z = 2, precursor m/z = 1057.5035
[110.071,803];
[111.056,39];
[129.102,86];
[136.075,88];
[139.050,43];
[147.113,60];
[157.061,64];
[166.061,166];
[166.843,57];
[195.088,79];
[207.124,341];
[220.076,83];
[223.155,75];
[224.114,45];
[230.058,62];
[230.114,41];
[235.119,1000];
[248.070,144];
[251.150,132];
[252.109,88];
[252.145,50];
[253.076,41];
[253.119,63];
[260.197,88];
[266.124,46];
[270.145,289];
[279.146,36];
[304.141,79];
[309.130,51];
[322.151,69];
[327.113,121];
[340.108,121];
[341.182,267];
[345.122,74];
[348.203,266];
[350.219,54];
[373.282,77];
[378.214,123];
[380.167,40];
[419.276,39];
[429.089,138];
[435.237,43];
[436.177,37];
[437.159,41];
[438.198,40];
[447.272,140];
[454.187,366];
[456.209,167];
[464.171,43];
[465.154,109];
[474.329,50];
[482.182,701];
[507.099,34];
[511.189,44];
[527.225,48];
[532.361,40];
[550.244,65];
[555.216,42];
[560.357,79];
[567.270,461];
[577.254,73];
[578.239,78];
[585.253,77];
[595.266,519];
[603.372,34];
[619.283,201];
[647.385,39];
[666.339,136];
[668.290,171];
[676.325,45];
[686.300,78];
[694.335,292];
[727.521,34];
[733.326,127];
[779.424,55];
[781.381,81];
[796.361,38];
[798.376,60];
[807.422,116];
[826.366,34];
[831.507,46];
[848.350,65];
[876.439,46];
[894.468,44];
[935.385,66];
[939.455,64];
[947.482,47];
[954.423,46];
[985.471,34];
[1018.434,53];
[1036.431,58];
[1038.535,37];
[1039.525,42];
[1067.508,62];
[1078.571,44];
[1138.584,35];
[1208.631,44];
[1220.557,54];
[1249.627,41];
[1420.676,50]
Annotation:
253.119 → y(2)
619.283 → y(6)
733.326 → y(7)
848.350 → y(8)
935.385 → y(9)
1036.431 → y(10)
1220.557 → y(12)
1420.676 → y(14)
248.070 → b(2)
345.122 → b(3)
482.182 → b(4)
595.266 → b(5)
694.335 → b(6)
807.422 → b(7)
1078.571 → b(10)
1018.434 → y(10)-H2O
230.058 → b(2)-H2O
327.113 → b(3)-H2O
464.171 → b(4)-H2O
577.254 → b(5)-H2O
676.325 → b(6)-H2O
876.439 → b(8)-H2O
947.482 → b(9)-H2O
220.076 → a(2)
454.187 → a(4)
567.270 → a(5)
666.339 → a(6)
779.424 → a(7)
230.114 → int. GAT
266.124 → int. HGA
304.141 → int. SPH-H2O
309.130 → int. NHG
322.151 → int. SPH
348.203 → int. PHL
350.219 → int. HLV
380.167 → int. NHGA
435.237 → int. SPHL
447.272 → int. PHLV
560.357 → int. PHLVL
647.385 → int. PHLVLS
110.071 → imm(H)
136.075 → imm(Y)
Possible identities:
1) C(+57.02)SPHLVLSALTSDNHGATYA (prob. 99%)
Formula: C90H140N26O31S
Theoretical neutral mass: 2112.9899 Da
Cleavages seen: 13 of 19
Neutral mass: 2112.992 Da
Order not shown by the fragments: C1-S2, A9-L10, H15-T18, Y19-A20

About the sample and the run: Species sampled: Homo sapiens. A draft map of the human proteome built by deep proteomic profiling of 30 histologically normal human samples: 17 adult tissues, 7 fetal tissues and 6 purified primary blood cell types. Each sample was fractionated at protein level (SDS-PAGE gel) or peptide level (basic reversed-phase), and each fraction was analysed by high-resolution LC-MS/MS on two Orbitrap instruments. The sample: clinical group: histologically normal; time: adult; material: monocytes; extract: SDS-PAGE gel protein fractionation; method: gel fractionation, LTQ Orbitrap Velos; fraction: 22. Spectra were acquired by HCD fragmentation.